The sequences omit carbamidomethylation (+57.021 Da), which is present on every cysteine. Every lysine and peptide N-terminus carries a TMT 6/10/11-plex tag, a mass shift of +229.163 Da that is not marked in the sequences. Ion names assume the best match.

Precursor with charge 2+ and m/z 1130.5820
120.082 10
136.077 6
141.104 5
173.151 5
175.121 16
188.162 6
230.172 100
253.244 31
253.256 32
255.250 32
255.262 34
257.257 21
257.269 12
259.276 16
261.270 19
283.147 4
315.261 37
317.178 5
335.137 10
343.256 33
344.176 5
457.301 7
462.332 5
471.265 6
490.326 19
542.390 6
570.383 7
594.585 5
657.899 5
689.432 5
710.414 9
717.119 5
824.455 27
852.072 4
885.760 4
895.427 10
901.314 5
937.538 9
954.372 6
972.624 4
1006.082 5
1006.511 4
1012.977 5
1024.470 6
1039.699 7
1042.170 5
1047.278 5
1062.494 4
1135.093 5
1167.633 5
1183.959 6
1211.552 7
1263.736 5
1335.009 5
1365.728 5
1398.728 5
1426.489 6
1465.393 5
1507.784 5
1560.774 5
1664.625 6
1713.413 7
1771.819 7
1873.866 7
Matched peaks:
y1 +R	175.12
y6	895.43
y7 +E	1024.47
b1 +I	343.26
b2 +F	490.33
b4 +YG	710.41
b5 +N	824.46
b6 +L	937.54
b10	1365.73
y2-NH3	344.18
a1	315.26
a2	462.33
int. YGN	335.14
immonium F	120.08
immonium Y	136.08
tag ion	230.17
Assignment: IFYGNLLGEENCFLWR
Chance of being right: 99%
PTMs: only the fixed ones
Chemical formula: C103[13C]4H155N24[15N]O27S
Error: +6.4 ppm
Intensity explained: 43%
Species: Mytilus galloprovincialis
Neutral mass: 2259.149 Da
Residues whose order the peaks leave open: Y3-G4, L7-E9, N11-W15

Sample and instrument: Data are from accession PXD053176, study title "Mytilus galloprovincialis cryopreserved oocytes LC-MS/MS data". The sample analysed here came from Mytilus galloprovincialis. Experimental condition: material: oocytes; multiplexed conditions: seawater control, DMSO 1.5 M, ethylene glycol 1.5 M, each cryoprotectant with flash freezing or monitored slow freezing; fraction: 8. Proteins were digested with trypsin. Mass spectrometer used: LTQ Orbitrap Elite.